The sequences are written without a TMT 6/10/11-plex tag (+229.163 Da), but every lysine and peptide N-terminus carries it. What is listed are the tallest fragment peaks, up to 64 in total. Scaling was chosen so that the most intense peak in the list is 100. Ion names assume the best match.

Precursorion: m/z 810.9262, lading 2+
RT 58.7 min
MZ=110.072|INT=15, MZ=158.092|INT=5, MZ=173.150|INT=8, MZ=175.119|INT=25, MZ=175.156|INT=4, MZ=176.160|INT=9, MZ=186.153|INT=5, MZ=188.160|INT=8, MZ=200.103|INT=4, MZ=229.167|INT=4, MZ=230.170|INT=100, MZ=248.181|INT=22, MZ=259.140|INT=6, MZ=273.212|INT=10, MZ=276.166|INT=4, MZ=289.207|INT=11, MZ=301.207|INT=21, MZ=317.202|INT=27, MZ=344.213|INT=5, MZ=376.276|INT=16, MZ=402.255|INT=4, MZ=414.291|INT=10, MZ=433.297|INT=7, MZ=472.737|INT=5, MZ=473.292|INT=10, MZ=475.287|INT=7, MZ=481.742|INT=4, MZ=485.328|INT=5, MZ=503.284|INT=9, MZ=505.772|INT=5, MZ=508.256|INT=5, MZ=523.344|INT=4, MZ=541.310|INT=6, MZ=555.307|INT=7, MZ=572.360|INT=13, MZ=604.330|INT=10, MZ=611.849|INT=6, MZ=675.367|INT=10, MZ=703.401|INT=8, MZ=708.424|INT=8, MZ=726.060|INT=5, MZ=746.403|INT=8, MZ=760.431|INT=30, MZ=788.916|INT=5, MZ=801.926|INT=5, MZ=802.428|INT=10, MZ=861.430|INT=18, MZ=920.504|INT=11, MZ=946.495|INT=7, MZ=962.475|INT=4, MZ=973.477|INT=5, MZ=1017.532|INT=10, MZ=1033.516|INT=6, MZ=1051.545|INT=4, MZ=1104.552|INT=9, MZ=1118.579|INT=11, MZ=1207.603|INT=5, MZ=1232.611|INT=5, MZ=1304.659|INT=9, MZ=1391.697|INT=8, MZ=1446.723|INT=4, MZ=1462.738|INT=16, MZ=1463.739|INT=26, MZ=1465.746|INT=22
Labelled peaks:
* 175.119 = y1 +R
* 276.166 = y2 +T
* 760.431 = y7
* 946.495 = y9 +AD
* 1017.532 = y10 +A
* 1118.579 = y11 +T
* 1304.659 = y12 +W
* 317.202 = b1 +S
* 503.284 = b2 +W
* 604.330 = b3 +T
* 675.367 = b4 +A
* 746.403 = b5 +A
* 861.430 = b6 +D
* 962.475 = b7 +T
* 1033.516 = b8 +A
* 1104.552 = b9 +A
* 1232.611 = b10 +Q
* 158.092 = y1-17
* 259.140 = y2-17
* 289.207 = a1
* 475.287 = a2
* 801.926 = p-18^2
* 230.170 = tag ion
* 802.428 = p-18^2 13C
Leading candidate: SWTAADTAAQITR
Confidence in the match: 99%
Modifications: only the fixed ones
Chemical formula: C67[13C]4H114N19[15N]O23
Calculated mass: 1619.8470 Da
Error: -5.7 ppm
Intensity explained: 50%
Backbone bonds with an ion: 12 of 12
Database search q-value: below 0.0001
Neutral mass: 1619.838 Da
Order taken from the database: none

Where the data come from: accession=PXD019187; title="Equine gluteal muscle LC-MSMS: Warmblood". The specimen is from Equus caballus. Sample details: strain: Warmblood; material: gluteus medius muscle; mixed groups: myofibrillar myopathy and control horses in one TMT10 set; extract: RIPA buffer protein extract, tryptic peptides. Proteolysis: trypsin. Run on Q Exactive HF.